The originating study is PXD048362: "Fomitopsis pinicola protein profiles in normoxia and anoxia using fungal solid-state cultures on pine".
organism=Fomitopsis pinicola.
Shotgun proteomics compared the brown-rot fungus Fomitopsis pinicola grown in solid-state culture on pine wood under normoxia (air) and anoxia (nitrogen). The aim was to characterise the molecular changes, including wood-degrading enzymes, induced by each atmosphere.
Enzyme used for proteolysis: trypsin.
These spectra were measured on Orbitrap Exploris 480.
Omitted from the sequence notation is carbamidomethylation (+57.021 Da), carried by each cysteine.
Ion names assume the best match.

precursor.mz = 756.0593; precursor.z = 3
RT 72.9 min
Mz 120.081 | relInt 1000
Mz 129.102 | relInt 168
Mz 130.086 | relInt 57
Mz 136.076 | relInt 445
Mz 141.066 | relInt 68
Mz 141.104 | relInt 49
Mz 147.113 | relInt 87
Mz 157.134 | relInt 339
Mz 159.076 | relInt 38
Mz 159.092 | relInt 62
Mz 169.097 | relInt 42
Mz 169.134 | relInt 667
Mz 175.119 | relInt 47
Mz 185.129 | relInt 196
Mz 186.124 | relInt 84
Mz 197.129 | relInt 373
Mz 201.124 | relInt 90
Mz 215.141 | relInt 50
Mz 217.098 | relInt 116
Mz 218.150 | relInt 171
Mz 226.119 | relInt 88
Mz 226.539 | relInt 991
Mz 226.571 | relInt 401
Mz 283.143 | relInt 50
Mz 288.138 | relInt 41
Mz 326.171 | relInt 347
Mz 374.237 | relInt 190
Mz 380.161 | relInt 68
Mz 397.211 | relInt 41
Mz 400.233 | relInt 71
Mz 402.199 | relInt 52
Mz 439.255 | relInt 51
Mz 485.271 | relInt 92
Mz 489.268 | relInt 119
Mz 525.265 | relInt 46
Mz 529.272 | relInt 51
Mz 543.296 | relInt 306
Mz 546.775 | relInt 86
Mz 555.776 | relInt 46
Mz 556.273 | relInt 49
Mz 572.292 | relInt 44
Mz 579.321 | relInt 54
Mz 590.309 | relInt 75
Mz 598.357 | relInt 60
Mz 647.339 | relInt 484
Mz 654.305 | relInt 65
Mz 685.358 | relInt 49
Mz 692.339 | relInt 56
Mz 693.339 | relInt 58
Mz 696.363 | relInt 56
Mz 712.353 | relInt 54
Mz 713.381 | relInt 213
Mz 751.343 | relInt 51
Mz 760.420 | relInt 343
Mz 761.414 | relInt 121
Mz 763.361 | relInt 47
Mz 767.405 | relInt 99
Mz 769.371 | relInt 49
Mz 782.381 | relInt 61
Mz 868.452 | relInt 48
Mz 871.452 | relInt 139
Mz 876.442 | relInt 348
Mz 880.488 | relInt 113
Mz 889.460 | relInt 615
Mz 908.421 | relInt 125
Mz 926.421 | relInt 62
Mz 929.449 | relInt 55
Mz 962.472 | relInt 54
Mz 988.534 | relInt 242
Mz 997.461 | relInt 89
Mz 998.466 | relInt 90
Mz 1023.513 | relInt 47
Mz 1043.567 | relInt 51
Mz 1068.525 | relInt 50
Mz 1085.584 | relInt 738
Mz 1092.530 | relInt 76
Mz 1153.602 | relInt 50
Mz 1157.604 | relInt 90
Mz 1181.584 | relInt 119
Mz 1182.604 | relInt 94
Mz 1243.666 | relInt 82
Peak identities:
* 147.11 = y1
* 218.15 = y2
* 374.24 = y4
* 489.27 = y5
* 590.31 = y6
* 647.34 = y7
* 760.42 = y8
* 889.46 = y9
* 988.53 = y10
* 1085.58 = y11
* 543.30 = y11^2+
* 1243.67 = y13
* 185.13 = b2
* 485.27 = b5
* 598.36 = b6
* 713.38 = b7
* 876.44 = b8
* 1023.51 = b9
* 555.78 = b10^2+
* 1181.58 = b11
* 129.10 = y1-18
* 130.09 = y1-17
* 201.12 = y2-17
* 871.45 = y9-18
* 696.36 = b7-17
* 1092.53 = b10-18
* 546.78 = b10-18^2+
* 157.13 = a2
* 141.07 = SA-18 internal
* 141.10 = AP-28 internal
* 159.08 = SA internal
* 169.10 = AP internal
* 169.13 = PV-28 internal
* 186.12 = GK internal
* 197.13 = PV internal
* 326.17 = PVE internal
* 397.21 = APVE internal
* 439.26 = PVEL internal
* 120.08 = Imm-F
* 136.08 = Imm-Y
* 556.27 = b10^2+ isotope
Top hit: AIGKDIDYFSAPVELGTDGVAK (99%)
Mods: none
Chemical formula: C102H160N24O34
Error: +1.4 ppm
Matched intensity: 69%
Cleavages seen: 17 of 21
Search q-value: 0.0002
Protein match: Malate dehydrogenase (FOMPIDRAFT_1024432, S8FKK1)
Protein positions: 268-289